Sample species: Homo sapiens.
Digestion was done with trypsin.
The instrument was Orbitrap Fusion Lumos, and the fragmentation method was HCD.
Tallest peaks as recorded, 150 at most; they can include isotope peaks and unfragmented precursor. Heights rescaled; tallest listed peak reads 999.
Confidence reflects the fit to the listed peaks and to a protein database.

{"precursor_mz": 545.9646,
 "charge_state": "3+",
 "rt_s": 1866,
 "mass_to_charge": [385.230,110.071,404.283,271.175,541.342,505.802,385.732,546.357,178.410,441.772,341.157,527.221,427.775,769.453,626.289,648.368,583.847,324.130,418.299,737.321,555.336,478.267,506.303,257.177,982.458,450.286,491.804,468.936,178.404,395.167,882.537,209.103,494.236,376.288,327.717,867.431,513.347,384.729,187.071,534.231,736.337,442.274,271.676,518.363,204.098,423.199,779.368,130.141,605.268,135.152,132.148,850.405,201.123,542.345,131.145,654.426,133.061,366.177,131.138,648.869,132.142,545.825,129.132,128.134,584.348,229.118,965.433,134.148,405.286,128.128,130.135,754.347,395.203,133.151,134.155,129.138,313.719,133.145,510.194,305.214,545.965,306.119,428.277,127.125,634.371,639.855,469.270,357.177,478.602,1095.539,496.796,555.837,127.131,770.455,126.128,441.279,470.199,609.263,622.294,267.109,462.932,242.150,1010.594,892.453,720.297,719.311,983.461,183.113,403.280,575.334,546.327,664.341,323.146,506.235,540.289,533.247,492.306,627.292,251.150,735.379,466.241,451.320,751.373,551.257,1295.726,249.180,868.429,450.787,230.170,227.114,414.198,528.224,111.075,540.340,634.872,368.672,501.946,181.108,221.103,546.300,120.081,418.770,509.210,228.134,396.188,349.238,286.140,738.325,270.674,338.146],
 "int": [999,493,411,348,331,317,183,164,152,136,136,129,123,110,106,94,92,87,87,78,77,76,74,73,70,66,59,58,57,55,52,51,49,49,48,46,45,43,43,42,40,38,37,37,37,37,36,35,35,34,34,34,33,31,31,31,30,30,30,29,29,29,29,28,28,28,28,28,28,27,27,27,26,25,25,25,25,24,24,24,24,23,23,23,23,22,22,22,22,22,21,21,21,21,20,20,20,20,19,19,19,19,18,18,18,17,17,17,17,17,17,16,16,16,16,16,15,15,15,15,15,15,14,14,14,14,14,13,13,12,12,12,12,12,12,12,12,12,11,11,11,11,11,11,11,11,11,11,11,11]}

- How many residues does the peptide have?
  12 residues.

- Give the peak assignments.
  110.071 is H immonium | 111.075 is H immonium 13C | 126.128 is tag reporter | 127.125 is tag reporter | 127.131 is tag reporter | 128.128 is tag reporter | 128.134 is tag reporter | 129.132 is tag reporter | 129.138 is tag reporter | 130.135 is tag reporter | 130.141 is tag reporter | 131.138 is tag reporter | 131.145 is tag reporter | 132.142 is tag reporter | 132.148 is tag reporter | 133.145 is tag reporter | 133.151 is tag reporter | 134.148 is tag reporter | 134.155 is tag reporter | 135.152 is tag reporter | 181.108 is internal HA-CO | 187.071 is y2-NH3 | 201.123 is internal LD-CO | 204.098 is y2 | 209.103 is internal HA | 228.134 is internal QV | 229.118 is internal LD | 242.150 is internal IQ | 251.150 is internal HL | 267.109 is internal EH | 271.175 is b2++ | 271.676 is b2++ 13C | 286.140 is internal VGE | 305.214 is whole tag | 323.146 is y3-H2O | 324.130 is y3-NH3 | 327.717 is b3++ | 338.146 is internal EHA | 341.157 is y3 | 357.177 is internal DIQ | 366.177 is internal HLD | 368.672 is y7-H2O++ | 376.288 is a1 | 385.230 is b4++ | 385.732 is b4++ 13C | 395.167 is internal GEHA | 404.283 is b1 | 405.286 is b1 13C | 414.198 is internal QVGE | 423.199 is internal VGEH | 441.772 is b5++ | 442.274 is b5++ 13C | 470.199 is y4 | 496.796 is b6-H2O++ | 505.802 is b6++ | 506.303 is b6++ 13C | 509.210 is y5-H2O | 510.194 is y5-NH3 | 513.347 is a2 | 527.221 is y5 | 528.224 is y5 13C | 540.289 is parent-NH3+++ | 541.342 is b2 | 542.345 is b2 13C | 545.965 is parent+++ | 546.300 is parent+++ 13C | 555.336 is b7++ | 555.837 is b7++ 13C | 575.334 is b8-NH3++ | 583.847 is b8++ | 584.348 is b8++ 13C | 609.263 is y6-NH3 | 626.289 is y6 | 627.292 is y6 13C | 639.855 is b9-NH3++ | 648.368 is b9++ | 648.869 is b9++ 13C | 654.426 is b3 | 736.337 is y7-H2O | 737.321 is y7-NH3 | 738.325 is y7-NH3 13C | 754.347 is y7 | 769.453 is b4 | 770.455 is b4 13C | 850.405 is y8-NH3 | 867.431 is y8 | 868.429 is y8 13C | 882.537 is b5 | 965.433 is y9-NH3 | 982.458 is y9 | 983.461 is y9 13C | 1010.594 is b6 | 1095.539 is y10 | 1295.726 is b9

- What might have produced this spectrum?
  - [TMTpro]-VHLDIQVGEHAN | 99%

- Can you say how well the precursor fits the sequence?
  Using the theoretical m/z of 545.9640, one obtains an error of +1.1 ppm.

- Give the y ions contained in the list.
  y2, y3, y4, y5, y6, y7, y8, y9 and y10.

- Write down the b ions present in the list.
  b1, b2, b3, b4, b5, b6, b7, b8 and b9.